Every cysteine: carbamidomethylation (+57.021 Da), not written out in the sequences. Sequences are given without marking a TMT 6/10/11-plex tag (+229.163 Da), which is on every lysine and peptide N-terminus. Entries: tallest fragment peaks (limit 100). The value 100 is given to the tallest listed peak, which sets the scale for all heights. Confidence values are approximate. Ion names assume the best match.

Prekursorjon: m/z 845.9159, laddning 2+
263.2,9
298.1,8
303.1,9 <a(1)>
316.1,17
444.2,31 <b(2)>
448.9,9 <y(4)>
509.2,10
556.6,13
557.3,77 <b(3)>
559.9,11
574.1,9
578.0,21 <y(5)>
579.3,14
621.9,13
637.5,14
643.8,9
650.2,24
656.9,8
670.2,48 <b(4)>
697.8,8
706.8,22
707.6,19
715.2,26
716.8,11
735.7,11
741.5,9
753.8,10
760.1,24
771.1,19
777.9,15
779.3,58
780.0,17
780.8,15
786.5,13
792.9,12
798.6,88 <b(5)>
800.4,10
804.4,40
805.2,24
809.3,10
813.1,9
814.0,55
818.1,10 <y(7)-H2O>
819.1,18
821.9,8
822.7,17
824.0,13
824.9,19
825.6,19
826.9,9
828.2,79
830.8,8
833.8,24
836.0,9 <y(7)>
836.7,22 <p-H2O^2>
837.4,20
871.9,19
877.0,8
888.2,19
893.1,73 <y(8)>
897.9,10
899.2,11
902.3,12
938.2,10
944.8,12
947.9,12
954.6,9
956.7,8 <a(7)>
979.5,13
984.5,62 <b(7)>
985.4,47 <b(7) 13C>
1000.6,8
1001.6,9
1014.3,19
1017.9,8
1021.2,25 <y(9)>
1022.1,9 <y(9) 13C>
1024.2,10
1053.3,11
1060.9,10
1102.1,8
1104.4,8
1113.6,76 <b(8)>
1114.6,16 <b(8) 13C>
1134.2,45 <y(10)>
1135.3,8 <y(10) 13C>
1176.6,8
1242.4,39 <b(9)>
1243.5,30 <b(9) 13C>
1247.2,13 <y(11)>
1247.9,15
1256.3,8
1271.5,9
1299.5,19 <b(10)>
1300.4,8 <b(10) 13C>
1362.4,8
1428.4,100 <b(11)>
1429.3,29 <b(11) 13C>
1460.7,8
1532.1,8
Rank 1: TLLLQGEEEGEED
Match probability: 0.99
Also possible: none close
Elemental formula: C68[13C]4H116N15[15N]O30 | Calculated mass: 1689.8148 Da | Precursor mass error: +1.5 ppm | Intensity explained: 45% | Peptide ends: one end was not made by the enzyme | Residues the ladder does not order: T1-L2, E12-D13

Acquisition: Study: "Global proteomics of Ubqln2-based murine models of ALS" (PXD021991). Organisms in this study: Homo sapiens and Mus musculus. Conditions of this sample: material: hippocampus; tmt channels: Ubqln2 knockout and wild type littermates mixed; method: TMT10-plex SPS-MS3, Orbitrap Fusion; fraction: 10. For digestion, trypsin was used. Note that fragmentation was by CID. Fragments were measured at unit resolution, so match them within 0.5 m/z.